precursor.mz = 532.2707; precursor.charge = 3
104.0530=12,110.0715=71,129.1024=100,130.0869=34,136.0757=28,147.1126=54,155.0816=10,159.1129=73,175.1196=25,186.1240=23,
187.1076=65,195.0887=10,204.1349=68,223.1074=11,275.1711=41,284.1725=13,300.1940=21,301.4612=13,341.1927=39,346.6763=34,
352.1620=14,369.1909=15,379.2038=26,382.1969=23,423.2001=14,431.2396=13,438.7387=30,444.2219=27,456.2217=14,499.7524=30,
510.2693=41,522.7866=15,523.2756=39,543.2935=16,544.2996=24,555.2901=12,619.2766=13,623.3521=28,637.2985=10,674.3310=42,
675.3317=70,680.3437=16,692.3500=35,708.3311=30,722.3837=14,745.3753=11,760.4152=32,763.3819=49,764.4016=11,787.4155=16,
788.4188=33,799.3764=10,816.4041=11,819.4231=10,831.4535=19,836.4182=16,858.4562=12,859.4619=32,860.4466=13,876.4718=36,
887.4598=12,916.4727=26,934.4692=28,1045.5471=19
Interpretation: KGSYNPSTHIYTAR - 0.99
Modifications: none | Elemental formula: C70H107N21O22 | Theoretical neutral mass: 1593.7900 Da | Intensity explained: 23% | Bond coverage: 8 of 13 | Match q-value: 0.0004 | Observed mass: 1593.790 Da
Identified fragments: imm(H) at 110.0715; b12(2+) at 675.3317; y4 at 510.2693; y9(2+) at 523.2756; y6 at 760.4152; imm(Y) at 136.0757; y5 at 623.3521; y1 at 175.1196; b2 at 186.1240; y9 at 1045.5471; int(PSTH) at 423.2001; y7(2+) at 431.2396
Apparently also in the isolation window: RATDVMIAGK (2+), giving y1 at 147.1126; y2 at 204.1349; y3 at 275.1711; b4 at 444.2219; b5 at 543.2935; b6 at 674.3310; b7 at 787.4155; b8 at 858.4562

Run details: The sample derives from Sus scrofa domesticus. The proteins had been digested by trypsin. Instrument: Q Exactive HF (fragmentation by HCD).